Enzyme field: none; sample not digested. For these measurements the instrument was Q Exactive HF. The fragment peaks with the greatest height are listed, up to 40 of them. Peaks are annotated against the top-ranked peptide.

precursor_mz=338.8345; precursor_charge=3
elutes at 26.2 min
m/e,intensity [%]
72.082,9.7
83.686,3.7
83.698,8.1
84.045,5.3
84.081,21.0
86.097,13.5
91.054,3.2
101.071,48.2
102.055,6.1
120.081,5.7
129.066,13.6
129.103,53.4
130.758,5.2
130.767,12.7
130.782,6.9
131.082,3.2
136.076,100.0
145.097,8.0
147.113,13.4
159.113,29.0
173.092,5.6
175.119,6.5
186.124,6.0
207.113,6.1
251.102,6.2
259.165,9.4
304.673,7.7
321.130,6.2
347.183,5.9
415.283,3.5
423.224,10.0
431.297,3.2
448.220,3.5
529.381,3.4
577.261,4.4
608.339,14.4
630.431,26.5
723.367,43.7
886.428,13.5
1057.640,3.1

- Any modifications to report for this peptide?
  No, none to report.

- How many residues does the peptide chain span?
  9 residues.

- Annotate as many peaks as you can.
  147.113 (y1 +K); 423.224 (y3 +FE); 608.339 (y5 +GK); 304.673 (y5++); 723.367 (y6 +D); 886.428 (y7 +Y); 129.066 (b2 +GA); 129.103 (y1-H2O); 101.071 (a2); 186.124 (internal GK); 448.220 (internal DGKF); 84.045 (Imm-E-H2O); 84.081 (Imm-K-NH3); 102.055 (Imm-E); 120.081 (Imm-F); 136.076 (Imm-Y)

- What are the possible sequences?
  GAYDGKFEK
Confidence: confident
Other contenders: none

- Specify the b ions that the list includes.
  b2.

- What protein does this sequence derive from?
  WD repeat-containing protein 5 (WDR5, P61964), residues 73 to 81.

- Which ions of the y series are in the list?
  y1, y3, y5, y6 and y7.